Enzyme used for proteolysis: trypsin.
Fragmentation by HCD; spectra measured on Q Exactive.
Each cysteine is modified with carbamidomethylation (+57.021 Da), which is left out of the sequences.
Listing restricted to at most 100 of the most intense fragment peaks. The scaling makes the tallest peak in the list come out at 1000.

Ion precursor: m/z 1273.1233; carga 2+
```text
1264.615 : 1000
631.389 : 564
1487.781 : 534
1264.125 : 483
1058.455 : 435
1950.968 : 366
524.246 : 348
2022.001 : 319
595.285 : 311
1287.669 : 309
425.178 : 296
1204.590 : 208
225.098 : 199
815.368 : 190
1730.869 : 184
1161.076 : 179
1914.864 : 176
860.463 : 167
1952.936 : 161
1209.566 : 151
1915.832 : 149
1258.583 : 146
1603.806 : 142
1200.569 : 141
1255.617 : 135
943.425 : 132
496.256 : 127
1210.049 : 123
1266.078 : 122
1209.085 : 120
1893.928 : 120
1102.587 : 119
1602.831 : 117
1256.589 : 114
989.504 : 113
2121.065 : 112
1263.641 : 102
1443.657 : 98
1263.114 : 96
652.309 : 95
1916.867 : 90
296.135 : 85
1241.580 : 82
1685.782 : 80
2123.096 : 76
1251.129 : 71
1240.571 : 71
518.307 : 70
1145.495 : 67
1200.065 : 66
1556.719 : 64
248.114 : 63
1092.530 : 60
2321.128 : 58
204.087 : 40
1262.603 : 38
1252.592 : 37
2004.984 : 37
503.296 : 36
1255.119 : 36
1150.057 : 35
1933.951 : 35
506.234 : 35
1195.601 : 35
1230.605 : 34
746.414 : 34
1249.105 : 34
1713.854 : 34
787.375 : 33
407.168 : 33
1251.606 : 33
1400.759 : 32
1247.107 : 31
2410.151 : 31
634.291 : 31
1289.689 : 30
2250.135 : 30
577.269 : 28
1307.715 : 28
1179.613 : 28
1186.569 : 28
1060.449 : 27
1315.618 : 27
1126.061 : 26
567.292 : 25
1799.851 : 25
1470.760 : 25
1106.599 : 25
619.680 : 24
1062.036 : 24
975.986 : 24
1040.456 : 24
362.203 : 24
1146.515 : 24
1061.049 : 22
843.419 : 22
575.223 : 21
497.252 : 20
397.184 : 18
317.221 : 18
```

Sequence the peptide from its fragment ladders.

Charge 2+ and m/z 1273.1233 put the neutral mass of the precursor at 2544.232 Da.

The y ladder begins at 19.018 (water plus a proton) and is read from the C-terminus:
y(n) 362.203: +343.185 = a gap that this step does not resolve
y(n) 518.307: +156.104 = R
y(n) 631.389: +113.082 = L/I
y(n) 746.414: +115.025 = D
y(n) 860.463: +114.049 = N
y(n) 989.504: +129.041 = E
y(n) 1102.587: +113.083 = L/I
y(n) 1287.669: +185.082 = a gap consistent with A + N, or G + Q
y(n) 1400.759: +113.090 = L/I
y(n) 1487.781: +87.022 = S
y(n) 1730.869: +243.088 = a gap consistent with D + Q, or E + N, or G + W
y(n) 1893.928: +163.059 = Y
y(n) 1950.968: +57.040 = G
y(n) 2022.001: +71.033 = A
y(n) 2121.065: +99.064 = V
y(n) 2321.128: +200.063 = a gap consistent with A + E
Remainder from the last y ion to MH+: 224.11 = a gap that this step does not resolve

Take a proton (1.007) as the start and read the b series from the N-terminus:
b2 225.098: +224.091 = a gap consistent with H + S
b3 296.135: +71.037 = A
b4 425.178: +129.043 = E
b5 524.246: +99.068 = V
b6 595.285: +71.039 = A
b7 652.309: +57.024 = G
b8 815.368: +163.059 = Y
b9 943.425: +128.057 = Q
b10 1058.455: +115.030 = D
b11 1145.495: +87.040 = S
b12 1258.583: +113.088 = L/I
b14 1443.657: +185.074 = a gap consistent with A + N, or G + Q
b16 1685.782: +242.125 = a gap consistent with E + L/I, or K + N
b18 1914.864: +229.082 = a gap consistent with D + N

From these steps alone: [224.091 Da]AEVAGYQDSL[185.074 Da]LENDLR[343.185 Da]. L stands for leucine or isoleucine, which have the same mass.

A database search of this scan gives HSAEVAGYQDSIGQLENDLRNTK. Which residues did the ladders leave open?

The gap of 224.091 is HS, calculated 224.091.
The gap of 185.074 is GQ, calculated 185.080.
The gap of 343.185 is NTK, calculated 343.186.
Total: 2544.220 Da calculated, 2544.232 Da from the precursor.

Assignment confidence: near certain, 99%
Peak labels: b2+ (225.10), b3+ (296.14), y3+ (362.20), a4+ (397.18), b4-H2O+ (407.17), b4+ (425.18), a5+ (496.26), b5-H2O+ (506.23), y4+ (518.31), b5+ (524.25), a6+ (567.29), b6-H2O+ (577.27), b6+ (595.29), y5+ (631.39), b7-H2O+ (634.29), b7+ (652.31), y6+ (746.41), a8+ (787.38), b8+ (815.37), y7-NH3+ (843.42), y7+ (860.46), b9+ (943.43), y17++ (975.99), y8+ (989.50), b10-H2O+ (1040.46), b10+ (1058.46), y19++ (1061.05), b20++ (1092.53), y9+ (1102.59), b11+ (1145.50), y21++ (1161.08), y22-H2O++ (1195.60), b22++ (1200.07), b22++ 13C (1200.57), y22++ (1204.59), b12-H2O+ (1240.57), b12-H2O+ 13C (1241.58), b12+ (1258.58), precursor-H2O++ (1264.13), precursor-NH3++ (1264.62), y11+ (1287.67), y12+ (1400.76), b14+ (1443.66), y13-NH3+ (1470.76), y13+ (1487.78), b15+ (1556.72), y14+ (1602.83), b16+ (1685.78), y15-NH3+ (1713.85), y15+ (1730.87), b17+ (1799.85), y16+ (1893.93), b18+ (1914.86), y17-NH3+ (1933.95), y17+ (1950.97), y18-NH3+ (2004.98), y18+ (2022.00), y19+ (2121.07), y20+ (2250.14), y21+ (2321.13)